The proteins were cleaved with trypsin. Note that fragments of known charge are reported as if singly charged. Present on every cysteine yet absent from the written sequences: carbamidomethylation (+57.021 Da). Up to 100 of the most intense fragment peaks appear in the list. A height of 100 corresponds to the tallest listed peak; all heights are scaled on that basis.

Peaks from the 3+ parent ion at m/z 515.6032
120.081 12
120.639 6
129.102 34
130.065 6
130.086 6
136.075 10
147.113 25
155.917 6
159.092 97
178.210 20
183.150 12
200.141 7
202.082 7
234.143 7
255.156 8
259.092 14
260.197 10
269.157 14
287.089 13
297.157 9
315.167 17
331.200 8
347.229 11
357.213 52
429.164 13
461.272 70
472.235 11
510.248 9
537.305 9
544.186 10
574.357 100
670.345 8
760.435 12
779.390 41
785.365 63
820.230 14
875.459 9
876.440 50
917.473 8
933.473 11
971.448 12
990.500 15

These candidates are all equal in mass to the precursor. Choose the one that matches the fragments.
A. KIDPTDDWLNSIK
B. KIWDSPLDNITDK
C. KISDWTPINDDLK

A, sequence KIDPTDDWLNSIK.

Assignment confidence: 0.99
Annotation:
ion	m/z
y5	574.357
imm W	159.092
y4	461.272
b7	785.365
b3	357.213
y1-H2O	129.102
y1	147.113
internal LNS	315.167
y8	990.500
b5-H2O++	269.157
internal DPTD	429.164
b8	971.448
y6	760.435
y3	347.229
y2	260.197
internal LNS-H2O	297.157
y7	875.459
b5-H2O	537.305
b6	670.345
internal NS	202.082
y1-NH3	130.086